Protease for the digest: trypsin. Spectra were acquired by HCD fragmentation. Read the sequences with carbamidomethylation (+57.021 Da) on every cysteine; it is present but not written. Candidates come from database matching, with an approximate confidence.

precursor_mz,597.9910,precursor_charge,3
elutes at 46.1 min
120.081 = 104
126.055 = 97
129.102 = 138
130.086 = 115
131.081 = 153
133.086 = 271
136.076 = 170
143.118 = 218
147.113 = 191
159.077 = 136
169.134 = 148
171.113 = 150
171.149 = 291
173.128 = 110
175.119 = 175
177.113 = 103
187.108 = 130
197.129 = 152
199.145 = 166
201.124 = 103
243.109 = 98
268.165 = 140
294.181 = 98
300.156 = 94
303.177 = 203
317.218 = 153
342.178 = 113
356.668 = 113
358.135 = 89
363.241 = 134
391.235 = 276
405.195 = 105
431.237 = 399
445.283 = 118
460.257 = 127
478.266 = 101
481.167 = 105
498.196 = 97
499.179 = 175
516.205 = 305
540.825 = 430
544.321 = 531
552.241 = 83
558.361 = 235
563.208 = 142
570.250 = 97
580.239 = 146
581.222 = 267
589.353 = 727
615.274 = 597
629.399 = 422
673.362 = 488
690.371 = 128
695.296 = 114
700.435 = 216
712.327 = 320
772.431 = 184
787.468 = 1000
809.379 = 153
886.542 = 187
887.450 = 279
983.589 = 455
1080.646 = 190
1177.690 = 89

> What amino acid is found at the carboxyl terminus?
K (lysine).

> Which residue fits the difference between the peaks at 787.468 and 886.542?
The distance between the peaks is 99.074, which fits the residue mass of valine (V), 99.068.

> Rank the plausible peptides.
SADNQVPPPVSAALQGIK [firm]

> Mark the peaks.
129.102 y1-H2O+; 130.086 y1-NH3+; 131.081 a2+; 143.118 internal-GI-CO; 147.113 y1+; 159.077 b2+; 169.134 internal-VP-CO; 171.113 internal-GI; 187.108 internal-VS; 197.129 internal-VP; 243.109 internal-NQ; 294.181 internal-VPP; 317.218 y3+; 342.178 internal-NQV; 358.135 internal-DNQ; 391.235 internal-VPPP; 478.266 internal-PPPVS; 498.196 b5-H2O+; 499.179 b5-NH3+; 516.205 b5+; 540.825 y11++; 558.361 y5+; 589.353 y12++; 615.274 b6+; 629.399 y6+; 695.296 b7-NH3+; 700.435 y7+; 712.327 b7+; 787.468 y8+; 809.379 b8+; 886.542 y9+; 983.589 y10+; 1080.646 y11+; 1177.690 y12+
Likely also present: VVSIYGSSIDVELQQR [z=3] - 175.119 y1+; 199.145 b2+; 303.177 y2+; 431.237 y3+; 544.321 y4+; 673.362 y5+; 772.431 y6+